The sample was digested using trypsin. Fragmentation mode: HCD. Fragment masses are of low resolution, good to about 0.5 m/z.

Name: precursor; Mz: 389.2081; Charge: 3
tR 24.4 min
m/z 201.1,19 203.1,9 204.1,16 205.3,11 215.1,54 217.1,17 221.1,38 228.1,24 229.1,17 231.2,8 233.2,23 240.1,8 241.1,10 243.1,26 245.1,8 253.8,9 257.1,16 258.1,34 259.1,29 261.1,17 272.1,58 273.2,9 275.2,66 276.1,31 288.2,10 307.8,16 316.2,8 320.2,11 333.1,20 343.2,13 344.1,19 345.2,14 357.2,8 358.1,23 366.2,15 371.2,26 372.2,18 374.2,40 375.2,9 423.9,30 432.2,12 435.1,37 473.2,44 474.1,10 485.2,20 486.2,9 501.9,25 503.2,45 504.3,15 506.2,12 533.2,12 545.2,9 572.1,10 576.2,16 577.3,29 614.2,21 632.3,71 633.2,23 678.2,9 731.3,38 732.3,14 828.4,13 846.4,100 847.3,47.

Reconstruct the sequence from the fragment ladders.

From precursor m/z 389.2081 and charge 3+, the neutral mass comes to 1164.602 Da.

Series: y; read from: C-terminus; start: water plus a proton (19.018):
y2 275.2: +256.2 = a gap consistent with K/Q + K/Q
y3 374.2: +99.0 = V
y4 503.2: +129.0 = E
y5 632.3: +129.1 = E
y6 731.3: +99.0 = V
y7 846.4: +115.1 = D
From: last y ion; to: whole peptide (MH+); difference: 319.2 = a gap consistent with R + Y

b ladder from the N-terminus, baseline proton = 1.007:
b2 221.1: +220.1 = a gap consistent with G + Y
b4 435.1: +214.0 = a gap consistent with D + V, or L/I + T

Between the cleavages of b 221.1 and y 846.4, by the precursor mass: 99.1 = V

Result: [220.1]VDVEEV[256.2], incomplete where a mass is shown.

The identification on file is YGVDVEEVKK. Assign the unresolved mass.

The gap of 220.1 is YG, calculated 220.085.
The gap of 256.2 is KK, calculated 256.190.
The whole peptide comes to 1164.603 Da, against 1164.602 measured.

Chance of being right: 0.99
Interpreted peaks: {"275.2": "y_2", "374.2": "y_3", "503.2": "y_4", "632.3": "y_5", "731.3": "y_6", "366.2": "y_6^2+", "846.4": "y_7", "423.9": "y_7^2+", "473.2": "y_8^2+", "501.9": "y_9^2+", "221.1": "b_2", "435.1": "b_4", "257.1": "y_2-H2O", "485.2": "y_4-H2O", "357.2": "y_3-NH3 or y_6-H2O^2+", "375.2": "y_3 M+1", "504.3": "y_4 M+1", "633.2": "y_5 M+1", "732.3": "y_6 M+1", "847.3": "y_7 M+1"}